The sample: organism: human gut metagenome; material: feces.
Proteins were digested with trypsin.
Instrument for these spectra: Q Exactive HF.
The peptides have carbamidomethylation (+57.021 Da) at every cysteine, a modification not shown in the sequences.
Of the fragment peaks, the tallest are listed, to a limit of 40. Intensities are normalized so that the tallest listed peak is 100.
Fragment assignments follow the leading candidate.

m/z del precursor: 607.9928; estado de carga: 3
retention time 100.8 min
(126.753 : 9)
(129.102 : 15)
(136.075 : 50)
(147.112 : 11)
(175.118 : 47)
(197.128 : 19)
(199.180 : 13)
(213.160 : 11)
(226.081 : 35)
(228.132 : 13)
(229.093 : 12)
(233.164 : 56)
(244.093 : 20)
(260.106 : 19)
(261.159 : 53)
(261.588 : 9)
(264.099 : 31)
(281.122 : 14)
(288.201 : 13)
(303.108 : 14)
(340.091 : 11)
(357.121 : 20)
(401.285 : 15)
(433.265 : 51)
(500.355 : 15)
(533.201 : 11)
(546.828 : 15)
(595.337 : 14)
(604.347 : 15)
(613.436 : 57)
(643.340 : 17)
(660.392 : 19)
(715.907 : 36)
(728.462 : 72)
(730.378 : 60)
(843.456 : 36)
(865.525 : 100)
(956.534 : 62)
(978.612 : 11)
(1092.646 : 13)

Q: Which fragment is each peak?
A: y1+ +R = 175.118; y2+ +I = 288.201; y3+ +L = 401.285; y4+ +V = 500.355; y5+ +L = 613.436; y6+ +D = 728.462; y7+ +H = 865.525; y7++ = 433.265; y8+ +I = 978.612; y9+ +N = 1092.646; y9++ = 546.828; y11++ +LN = 660.392; b2+ +EN = 244.093; y10-NH3++ = 595.337; y12-NH3++ = 715.907; b2-H2O+ = 226.081; b3-H2O+ = 357.121; int. LV = 213.160; int. LN = 228.132; int. NN = 229.093; int. MQ = 260.106

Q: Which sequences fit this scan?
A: ENMQLNNIHDLVLIR (firm, 99%)

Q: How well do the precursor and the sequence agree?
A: By calculation the m/z is 607.9928, which means an error of -0.1 ppm.

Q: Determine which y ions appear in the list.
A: y1, y2, y3, y4, y5, y6, y7, y8, y9 and y11.

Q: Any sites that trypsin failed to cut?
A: No missed sites.